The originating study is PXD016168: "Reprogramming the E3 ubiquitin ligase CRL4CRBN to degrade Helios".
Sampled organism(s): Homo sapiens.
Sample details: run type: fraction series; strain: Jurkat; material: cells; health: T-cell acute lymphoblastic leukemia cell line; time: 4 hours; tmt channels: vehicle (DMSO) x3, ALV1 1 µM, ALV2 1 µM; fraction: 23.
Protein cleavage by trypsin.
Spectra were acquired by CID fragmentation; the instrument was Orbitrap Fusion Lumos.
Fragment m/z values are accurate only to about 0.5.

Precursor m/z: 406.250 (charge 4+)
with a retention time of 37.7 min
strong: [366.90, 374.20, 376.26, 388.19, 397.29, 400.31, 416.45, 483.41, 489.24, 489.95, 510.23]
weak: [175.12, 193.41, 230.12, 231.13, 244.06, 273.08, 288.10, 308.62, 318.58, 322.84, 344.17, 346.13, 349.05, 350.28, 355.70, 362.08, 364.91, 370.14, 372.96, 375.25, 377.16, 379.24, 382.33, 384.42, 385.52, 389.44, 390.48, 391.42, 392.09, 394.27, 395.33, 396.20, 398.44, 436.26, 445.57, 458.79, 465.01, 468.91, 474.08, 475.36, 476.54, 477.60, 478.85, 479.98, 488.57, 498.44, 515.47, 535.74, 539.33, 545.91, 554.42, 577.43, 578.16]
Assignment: [+229.1629]-REEFVSIK[+229.1629]R
Certainty: 95%
Modified residues: a TMT 6/10/11-plex tag on the N-terminus and a TMT 6/10/11-plex tag on K8; Chemical formula: C67[13C]8H126N18[15N]2O19; Cleavages seen: 6 of 8; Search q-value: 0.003; Organism: Homo sapiens; Residues the ladder does not order: R1-E2, I7-K8
Annotation:
y1	175.12
y4^2+	366.90
y5^2+	416.45
y6^2+	489.95
y7^2+	554.42
b3^2+	322.84
b4^2+	396.20
b6^2+	489.24
b8^3+	483.41